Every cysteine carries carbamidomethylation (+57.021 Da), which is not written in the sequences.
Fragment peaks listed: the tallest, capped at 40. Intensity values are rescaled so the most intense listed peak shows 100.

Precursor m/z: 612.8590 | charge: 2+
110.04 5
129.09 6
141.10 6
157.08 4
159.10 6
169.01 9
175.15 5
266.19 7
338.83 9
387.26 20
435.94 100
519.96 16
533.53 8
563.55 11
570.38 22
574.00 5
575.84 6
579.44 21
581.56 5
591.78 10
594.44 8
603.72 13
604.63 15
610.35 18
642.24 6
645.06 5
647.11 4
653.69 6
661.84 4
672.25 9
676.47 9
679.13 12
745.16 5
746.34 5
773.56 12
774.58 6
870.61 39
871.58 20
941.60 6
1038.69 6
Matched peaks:
* 175.15 = y1
* 579.44 = y4
* 676.47 = y5
* 338.83 = y5(2+)
* 773.56 = y6
* 387.26 = y6(2+)
* 870.61 = y7
* 435.94 = y7(2+)
* 941.60 = y8
* 1038.69 = y9
* 519.96 = y9(2+)
* 563.55 = y10(2+)
* 157.08 = y1-H2O
* 266.19 = b3-H2O
* 159.10 = a2
* 603.72 = precursor-H2O(2+)
* 774.58 = y6 isotope
* 871.58 = y7 isotope
Match: VSPAPPPYLKR, confident
Molecular formula: C58H93N15O14 | Calculated monoisotopic mass: 1223.7026 Da | Backbone bonds with an ion: 8 of 10 | From protein: Dihydrolipoamide acetyltransferase component of pyruvate dehydrogenase complex (PDHE2, S8GMY7) | Organism: Toxoplasma gondii

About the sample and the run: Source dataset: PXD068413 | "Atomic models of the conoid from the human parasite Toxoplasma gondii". Taxonomy: Toxoplasma gondii. Cleavage enzyme: trypsin. Spectra from Orbitrap Eclipse. Fragment masses are of low resolution, good to about 0.5 m/z.